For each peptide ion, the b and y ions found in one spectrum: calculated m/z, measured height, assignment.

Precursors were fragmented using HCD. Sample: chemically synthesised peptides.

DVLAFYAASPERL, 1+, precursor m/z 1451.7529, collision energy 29
288.203 , 41 "y2" / 328.187 , 6 "b3" / 399.224 , 15 "b4" / 514.298 , 13 "y4" /
546.292 , 12 "b5" / 601.330 , 7 "y5" / 672.367 , 4 "y6" / 709.356 , 10 "b6" /
743.405 , 6 "y7" / 780.393 , 17 "b7" / 851.430 , 8 "b8" / 906.468 , 2 "y8" /
938.462 , 9 "b9" / 1053.536 , 4 "y9" / 1124.573 , 3 "y10" / 1237.658 , 5 "y11" /
1320.658 , 23 "b12" / 1336.726 , 100 "y12"

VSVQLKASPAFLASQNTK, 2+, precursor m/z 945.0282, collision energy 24
362.203 , 9 "y3" / 414.235 , 10 "b4" / 527.319 , 43 "b5" / 577.294 , 14 "y5" /
648.331 , 13 "y6" / 655.414 , 24 "b6" / 681.872 , 9 "y13^2+" / 726.451 , 75 "b7" /
738.414 , 13 "y14^2+" / 761.415 , 8 "y7" / 813.483 , 75 "b8" / 851.978 , 12 "y16^2+" /
871.975 , 29 "b17^2+" / 895.494 , 12 "y17^2+" / 908.484 , 10 "y8" / 1076.573 , 88 "y10" /
1163.605 , 61 "y11" / 1234.643 , 100 "y12" / 1312.762 , 13 "b13" / 1362.738 , 35 "y13"

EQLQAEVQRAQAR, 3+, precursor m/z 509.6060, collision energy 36
175.119 , 19 "y1" / 246.156 , 3 "y2" / 258.108 , 13 "b2" / 301.180 , 2 "y5^2+" /
365.209 , 7 "y6^2+" / 371.193 , 1 "b3" / 374.215 , 4 "y3" / 414.744 , 31 "y7^2+" /
445.252 , 10 "y4" / 479.265 , 28 "y8^2+" / 514.783 , 100 "y9^2+" / 578.813 , 82 "y10^2+" /
601.353 , 1 "y5" / 635.355 , 88 "y11^2+" / 699.384 , 2 "y12^2+" / 729.411 , 1 "y6" /
828.480 , 1 "y7"

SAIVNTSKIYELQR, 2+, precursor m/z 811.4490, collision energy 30
159.076 , 19 "b2" / 175.119 , 30 "y1" / 272.160 , 100 "b3" / 303.178 , 8 "y2" /
371.229 , 24 "b4" / 416.262 , 17 "y3" / 485.272 , 7 "b5" / 545.304 , 11 "y4" /
569.317 , 11 "y9^2+" / 586.320 , 8 "b6" / 626.338 , 34 "y10^2+" / 675.872 , 74 "y11^2+" /
732.414 , 36 "y12^2+" / 767.933 , 7 "y13^2+" / 821.452 , 51 "y6" / 914.531 , 11 "b9" /
949.547 , 23 "y7" / 1036.579 , 45 "y8" / 1077.594 , 6 "b10" / 1137.626 , 40 "y9" /
1251.669 , 78 "y10" / 1350.738 , 35 "y11"